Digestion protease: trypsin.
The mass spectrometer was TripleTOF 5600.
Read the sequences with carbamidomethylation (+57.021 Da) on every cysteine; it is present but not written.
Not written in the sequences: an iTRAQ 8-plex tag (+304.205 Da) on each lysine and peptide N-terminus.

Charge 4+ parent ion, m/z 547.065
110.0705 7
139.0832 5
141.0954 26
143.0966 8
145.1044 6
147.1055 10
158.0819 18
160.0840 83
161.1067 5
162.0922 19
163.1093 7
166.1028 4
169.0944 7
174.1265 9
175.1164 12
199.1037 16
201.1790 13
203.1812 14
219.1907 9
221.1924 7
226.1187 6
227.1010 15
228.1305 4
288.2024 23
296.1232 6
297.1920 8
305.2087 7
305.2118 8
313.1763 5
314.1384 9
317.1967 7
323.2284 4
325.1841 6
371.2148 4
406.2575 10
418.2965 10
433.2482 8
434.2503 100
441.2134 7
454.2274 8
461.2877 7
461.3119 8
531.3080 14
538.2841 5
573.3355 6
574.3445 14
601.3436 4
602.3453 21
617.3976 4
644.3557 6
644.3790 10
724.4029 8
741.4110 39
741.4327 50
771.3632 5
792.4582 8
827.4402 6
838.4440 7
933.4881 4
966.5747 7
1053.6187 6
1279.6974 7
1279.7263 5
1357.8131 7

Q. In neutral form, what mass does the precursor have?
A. That works out to 2184.231 Da: (m/z − 1.00728) × 4.

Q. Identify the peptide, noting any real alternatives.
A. EPAPESPKPAGVEIR (secure)

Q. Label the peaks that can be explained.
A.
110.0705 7 ?
139.0832 5 ?
141.0954 26 ?
143.0966 8 ?
145.1044 6 ?
147.1055 10 ?
158.0819 18 ?
160.0840 83 ?
161.1067 5 ?
162.0922 19 ?
163.1093 7 ?
166.1028 4 ?
169.0944 7 ?
174.1265 9 ?
175.1164 12 y1
199.1037 16 ?
201.1790 13 ?
203.1812 14 ?
219.1907 9 ?
221.1924 7 ?
226.1187 6 internal PAG
227.1010 15 ?
228.1305 4 ?
288.2024 23 y2
296.1232 6 ?
297.1920 8 ?
305.2087 7 ?
305.2118 8 cleaved tag
313.1763 5 ?
314.1384 9 ?
317.1967 7 ?
323.2284 4 ?
325.1841 6 internal PAGV
371.2148 4 y7^2
406.2575 10 a1
418.2965 10 ?
433.2482 8 ?
434.2503 100 b1
441.2134 7 ?
454.2274 8 internal PAGVE
461.2877 7 ?
461.3119 8 ?
531.3080 14 b2
538.2841 5 ?
573.3355 6 y5
574.3445 14 a3
601.3436 4 ?
602.3453 21 b3
617.3976 4 ?
644.3557 6 ?
644.3790 10 y6
724.4029 8 y7-17
741.4110 39 ?
741.4327 50 y7
771.3632 5 ?
792.4582 8 y12^2
827.4402 6 ?
838.4440 7 ?
933.4881 4 ?
966.5747 7 ?
1053.6187 6 ?
1279.6974 7 ?
1279.7263 5 ?
1357.8131 7 y10

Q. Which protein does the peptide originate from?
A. Dihydropyrimidinase-like 3 (Dpysl3, E9PWE8), residues 96 to 110.

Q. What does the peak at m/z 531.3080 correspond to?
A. Peak at m/z 531.3080, assigned b2: the first 2 residues (EP), charge 1+.